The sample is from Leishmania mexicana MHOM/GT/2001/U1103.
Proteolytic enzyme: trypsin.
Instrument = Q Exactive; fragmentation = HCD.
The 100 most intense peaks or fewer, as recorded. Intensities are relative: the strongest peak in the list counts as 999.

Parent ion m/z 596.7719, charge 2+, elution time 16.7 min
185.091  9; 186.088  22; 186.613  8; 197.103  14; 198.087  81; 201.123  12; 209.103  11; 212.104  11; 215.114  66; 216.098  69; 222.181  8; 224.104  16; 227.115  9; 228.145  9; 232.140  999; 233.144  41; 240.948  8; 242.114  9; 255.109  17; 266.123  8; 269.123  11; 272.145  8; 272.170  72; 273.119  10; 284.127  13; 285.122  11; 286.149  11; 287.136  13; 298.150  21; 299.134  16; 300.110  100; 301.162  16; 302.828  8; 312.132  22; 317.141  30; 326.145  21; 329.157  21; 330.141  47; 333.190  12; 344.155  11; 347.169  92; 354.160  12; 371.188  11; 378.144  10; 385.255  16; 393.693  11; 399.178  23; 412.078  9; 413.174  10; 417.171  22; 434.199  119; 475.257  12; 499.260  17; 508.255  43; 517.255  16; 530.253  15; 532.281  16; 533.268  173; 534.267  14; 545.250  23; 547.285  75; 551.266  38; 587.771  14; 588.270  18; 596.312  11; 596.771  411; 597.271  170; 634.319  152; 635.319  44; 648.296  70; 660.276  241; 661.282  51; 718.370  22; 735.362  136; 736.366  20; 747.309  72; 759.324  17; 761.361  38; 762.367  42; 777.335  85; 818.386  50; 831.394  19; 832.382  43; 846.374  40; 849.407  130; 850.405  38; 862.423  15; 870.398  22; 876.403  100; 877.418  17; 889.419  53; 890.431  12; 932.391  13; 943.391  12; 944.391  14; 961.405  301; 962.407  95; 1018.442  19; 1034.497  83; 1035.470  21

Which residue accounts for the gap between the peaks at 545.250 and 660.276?
A difference of 115.026 is observed; it matches aspartate (D), residue mass 115.027.

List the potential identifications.
C[+57.0215]RVEDSVDGR
Probability correct: 0.99

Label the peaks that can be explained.
232.140: y2
596.771: precursor^2
961.405: b8
660.276: b5
533.268: y5
597.271: precursor^2 13C
300.110: b2-17
876.403: y8
962.407: b8 13C
347.169: y3
777.335: y7
747.309: b6
648.296: y6
215.114: y2-17
661.282: b5 13C
818.386: a7
330.141: y3-17
233.144: y2 13C
846.374: b7
317.141: b2
545.250: b4
399.178: b3-17
329.157: y3-18
588.270: precursor-18^2 13C
759.324: y7-18
517.255: a4
944.391: b8-18 13C
587.771: precursor-18^2
534.267: y5 13C
943.391: b8-18

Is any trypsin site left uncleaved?
After R2; 1 in total.

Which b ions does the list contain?
b2, b4, b5, b6, b7 and b8.